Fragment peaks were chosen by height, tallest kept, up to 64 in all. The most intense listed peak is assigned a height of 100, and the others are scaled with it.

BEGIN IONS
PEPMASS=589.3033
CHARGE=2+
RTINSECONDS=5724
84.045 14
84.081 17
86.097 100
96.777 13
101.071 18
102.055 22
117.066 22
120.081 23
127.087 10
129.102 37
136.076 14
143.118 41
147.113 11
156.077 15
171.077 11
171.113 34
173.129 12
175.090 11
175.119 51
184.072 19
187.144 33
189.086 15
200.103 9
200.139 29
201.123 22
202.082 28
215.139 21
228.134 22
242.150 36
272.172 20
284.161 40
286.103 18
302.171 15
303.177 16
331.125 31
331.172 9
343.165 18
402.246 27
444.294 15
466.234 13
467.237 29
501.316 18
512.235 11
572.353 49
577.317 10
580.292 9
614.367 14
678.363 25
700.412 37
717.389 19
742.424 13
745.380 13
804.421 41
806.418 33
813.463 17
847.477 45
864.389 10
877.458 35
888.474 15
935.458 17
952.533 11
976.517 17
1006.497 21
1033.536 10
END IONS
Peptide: [Carbamidomethyl]-SGEFQAVVQR (prob. 85%)
Modified residues: carbamidomethylation on the N-terminus | Calculated mass: 1176.5887 Da | Precursor neutral mass: 1176.592 Da | Residues the ladder does not order: none
Peak labels: 84.045 (immonium E-H2O) | 101.071 (immonium Q) | 102.055 (immonium E) | 117.066 (a1) | 120.081 (immonium F) | 175.119 (y1) | 184.072 (b2-H2O) | 202.082 (b2) | 303.177 (y2) | 331.125 (b3) | 402.246 (y3) | 501.316 (y4) | 572.353 (y5) | 580.292 (parent-H2O²⁺) | 700.412 (y6) | 847.477 (y7) | 976.517 (y8) | 1033.536 (y9)

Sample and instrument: The sample: organism: Synechococcus; treatment: cyanophage infection. Proteins were proteolysed with trypsin. Spectra were recorded on Q Exactive using HCD fragmentation.